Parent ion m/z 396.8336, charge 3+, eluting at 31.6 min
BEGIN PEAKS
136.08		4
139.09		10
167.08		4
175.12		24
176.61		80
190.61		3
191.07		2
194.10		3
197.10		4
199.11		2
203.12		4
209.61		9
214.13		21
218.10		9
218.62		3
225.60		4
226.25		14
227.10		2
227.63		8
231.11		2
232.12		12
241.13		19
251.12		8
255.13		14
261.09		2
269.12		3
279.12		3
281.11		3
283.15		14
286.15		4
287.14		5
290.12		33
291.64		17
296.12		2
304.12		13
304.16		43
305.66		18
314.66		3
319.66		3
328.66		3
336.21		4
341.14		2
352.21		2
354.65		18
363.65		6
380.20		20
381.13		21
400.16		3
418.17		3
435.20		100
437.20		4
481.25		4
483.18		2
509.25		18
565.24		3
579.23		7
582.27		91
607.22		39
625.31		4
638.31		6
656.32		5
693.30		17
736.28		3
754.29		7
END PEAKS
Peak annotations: {"y1": 175.12, "y2": 304.16, "y3": 435.20, "y3^2": 218.10, "y4": 582.27, "y4^2": 291.64, "b2": 214.13, "b3": 381.13, "b3^2": 191.07, "b5": 607.22, "b5^2": 304.12, "b6": 754.29, "y2-H2O": 286.15, "y2-NH3": 287.14, "y3-NH3": 418.17, "y4-NH3": 565.24, "y5-H2O": 693.30, "b2-NH3": 197.10, "b3-H3PO4": 283.15, "b4-H3PO4": 380.20, "b4-H3PO4^2": 190.61, "b5-H3PO4": 509.25, "b5-H3PO4^2": 255.13, "b6-H3PO4": 656.32, "b6-H2O": 736.28, "b6-H3PO4^2": 328.66, "a5": 579.23, "internal PE-CO": 199.11, "internal PE": 227.10, "internal FM-CO": 251.12, "internal ME": 261.09, "internal FM": 279.12}
Candidates, best first: {"GRS(ph)PEFMER": 0.99}
Explained intensity: 64%
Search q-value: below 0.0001
Neutral mass: 1187.479 Da
Residues whose order the peaks leave open: G1-R2, P4-E5

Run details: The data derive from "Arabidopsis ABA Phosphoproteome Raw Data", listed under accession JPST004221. The sample under study is from Arabidopsis thaliana. Protease for the digest: trypsin. The instrument was Q Exactive, and the fragmentation method was HCD.